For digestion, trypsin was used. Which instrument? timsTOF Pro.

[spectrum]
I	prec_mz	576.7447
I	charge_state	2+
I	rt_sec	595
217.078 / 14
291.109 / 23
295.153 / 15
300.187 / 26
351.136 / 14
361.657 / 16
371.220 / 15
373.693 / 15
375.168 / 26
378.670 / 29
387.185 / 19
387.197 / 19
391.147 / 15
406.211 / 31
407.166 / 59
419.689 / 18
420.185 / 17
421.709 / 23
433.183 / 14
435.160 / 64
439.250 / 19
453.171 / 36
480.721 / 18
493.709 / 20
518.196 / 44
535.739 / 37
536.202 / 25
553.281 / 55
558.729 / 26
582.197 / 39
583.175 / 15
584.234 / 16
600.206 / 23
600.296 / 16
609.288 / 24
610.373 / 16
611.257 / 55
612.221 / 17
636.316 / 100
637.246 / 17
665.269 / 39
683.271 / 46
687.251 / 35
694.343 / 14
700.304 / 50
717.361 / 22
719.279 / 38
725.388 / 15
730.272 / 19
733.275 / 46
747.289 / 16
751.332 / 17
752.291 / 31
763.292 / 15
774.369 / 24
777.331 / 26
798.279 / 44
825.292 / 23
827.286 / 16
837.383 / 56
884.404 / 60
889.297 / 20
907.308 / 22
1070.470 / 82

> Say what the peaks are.
- y3+ +C[Carbamidomethyl]VK, 406.211
- y4+ +F, 553.281
- y5+ +M[Oxidation], 700.304
- y6+ +H, 837.383
- b4+, 453.171
- b5+ +M[Oxidation], 600.206
- b7+ +FC[Carbamidomethyl], 907.308
- y5-CH4SO+, 636.316
- b4-H2O+, 435.160
- b5-H2O+, 582.197
- b7-H2O+, 889.297

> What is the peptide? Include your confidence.
EGEHM[Oxidation]FC[Carbamidomethyl]VK
Estimated confidence: 0.99
Other possibilities: none close

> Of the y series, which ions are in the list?
y3, y4, y5 and y6.

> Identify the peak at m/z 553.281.
The peak at m/z 553.281 comes from y4+, that is, the last 4 residues (FCVK), charge 1+.